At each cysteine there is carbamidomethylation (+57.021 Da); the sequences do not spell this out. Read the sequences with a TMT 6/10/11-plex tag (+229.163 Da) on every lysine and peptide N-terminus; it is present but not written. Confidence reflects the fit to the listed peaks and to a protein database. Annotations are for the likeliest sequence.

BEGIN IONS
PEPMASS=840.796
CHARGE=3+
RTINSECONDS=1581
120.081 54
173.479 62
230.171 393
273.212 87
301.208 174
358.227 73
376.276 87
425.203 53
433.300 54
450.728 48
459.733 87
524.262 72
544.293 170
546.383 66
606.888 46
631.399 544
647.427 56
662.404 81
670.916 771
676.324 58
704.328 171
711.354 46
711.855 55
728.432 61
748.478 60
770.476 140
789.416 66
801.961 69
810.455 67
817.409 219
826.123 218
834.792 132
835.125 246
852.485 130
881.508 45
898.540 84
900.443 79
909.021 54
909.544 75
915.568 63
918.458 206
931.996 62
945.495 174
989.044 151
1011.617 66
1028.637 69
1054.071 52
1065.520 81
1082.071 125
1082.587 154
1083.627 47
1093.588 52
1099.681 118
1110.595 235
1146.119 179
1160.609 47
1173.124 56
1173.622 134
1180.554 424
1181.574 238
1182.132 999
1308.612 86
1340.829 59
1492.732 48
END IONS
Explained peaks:
376.276,y1 +K
433.300,y2 +G
631.399,y4 +PT
915.568,y6 +QR
1028.637,y7 +L
1099.681,y8 +A
606.888,y9²⁺ +L
1340.829,y10 +Q
670.916,y10²⁺
728.432,y11²⁺ +D
801.961,y12²⁺ +F
852.485,y13²⁺ +T
909.021,y14²⁺ +L
989.044,y15²⁺ +C
1082.071,y17²⁺ +GE
1110.595,y18²⁺ +G
301.208,b1 +A
358.227,b2 +G
544.293,b4 +GE
704.328,b5 +C
817.409,b6 +L
918.458,b7 +T
1065.520,b8 +F
1180.554,b9 +D
1308.612,b10 +Q
1492.732,b12 +LA
945.495,b15²⁺ +LQR
770.476,y5-NH3
898.540,y6-NH3
1011.617,y7-NH3
662.404,y10-NH3²⁺
900.443,b7-H2O
273.212,a1
789.416,a6
834.792,precursor-H2O³⁺
835.125,precursor-NH3³⁺
120.081,immonium F
230.171,whole tag
Match: AGGECLTFDQLALQRPTGK
Reliability: 0.99
Chemical formula: C104[13C]8H184N28[15N]2O33S
Calculated monoisotopic mass: 2519.3572 Da
Share of listed intensity explained: 66%
Bonds covered: 15 of 18
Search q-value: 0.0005
Protein: Large ribosomal subunit protein uL15/eL18 domain-containing protein (CHLRE_12g512600v5, A8IKZ2)
Residues: 115-133
Measured neutral mass: 2519.366 Da
Order not shown by the fragments: G3-E4, Q14-R15, P16-T17

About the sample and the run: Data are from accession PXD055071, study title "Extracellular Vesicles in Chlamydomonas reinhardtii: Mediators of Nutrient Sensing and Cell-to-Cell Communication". organism=Chlamydomonas reinhardtii. Recorded for this sample: material: extracellular vesicles from culture medium. Proteins were digested with trypsin. Spectra from Orbitrap Fusion, fragmentation method HCD.